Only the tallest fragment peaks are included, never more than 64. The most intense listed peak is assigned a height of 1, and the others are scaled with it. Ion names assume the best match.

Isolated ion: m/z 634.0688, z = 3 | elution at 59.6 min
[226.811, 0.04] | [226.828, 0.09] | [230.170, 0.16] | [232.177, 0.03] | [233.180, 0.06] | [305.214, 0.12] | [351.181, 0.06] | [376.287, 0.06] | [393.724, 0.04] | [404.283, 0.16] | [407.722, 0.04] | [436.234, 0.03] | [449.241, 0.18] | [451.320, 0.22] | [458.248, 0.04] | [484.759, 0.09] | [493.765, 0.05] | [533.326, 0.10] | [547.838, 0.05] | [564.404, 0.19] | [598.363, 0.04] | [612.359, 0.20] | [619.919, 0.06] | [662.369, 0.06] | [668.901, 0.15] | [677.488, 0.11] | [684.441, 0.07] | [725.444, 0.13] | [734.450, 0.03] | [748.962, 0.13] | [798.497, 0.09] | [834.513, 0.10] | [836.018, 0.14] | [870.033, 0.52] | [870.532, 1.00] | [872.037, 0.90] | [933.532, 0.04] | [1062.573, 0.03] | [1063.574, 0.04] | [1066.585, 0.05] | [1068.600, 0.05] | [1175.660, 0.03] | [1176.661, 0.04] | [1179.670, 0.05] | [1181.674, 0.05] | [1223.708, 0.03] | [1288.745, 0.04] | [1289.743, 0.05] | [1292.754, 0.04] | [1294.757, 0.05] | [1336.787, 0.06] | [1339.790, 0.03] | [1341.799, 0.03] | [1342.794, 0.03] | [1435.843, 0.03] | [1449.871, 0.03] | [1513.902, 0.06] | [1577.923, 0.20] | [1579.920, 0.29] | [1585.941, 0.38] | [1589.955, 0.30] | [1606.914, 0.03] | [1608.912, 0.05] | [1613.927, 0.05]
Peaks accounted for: 451.32: y1, 564.40: y2, 677.49: y3, 619.92: y5 2+, 684.44: y6 2+, 748.96: y7 2+, 404.28: b1, 533.33: b2, 662.37: b3, 547.84: b4 2+, 1223.71: b5, 612.36: b5 2+, 1336.79: b6, 668.90: b6 2+, 1449.87: b7, 725.44: b7 2+, 376.29: a1, 305.21: whole tag
Candidates, best first:
1) [TMTpro]-VEEK[TMTpro]EILK[TMTpro] - 99%
Chemical formula: C68[13C]21H153N13[15N]6O24; Matched intensity: 25%; Bond coverage: 7 of 7; Taxon: Bdellovibrio bacteriovorus

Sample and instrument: The sample material stems from Bdellovibrio bacteriovorus HD100. Sample details: strain: HD100 and K-12 MG1655; material: cell pellet; genotype: wild type; medium: Ca/HEPES buffer. Digest: trypsin. The peptides were measured on Orbitrap Fusion Lumos.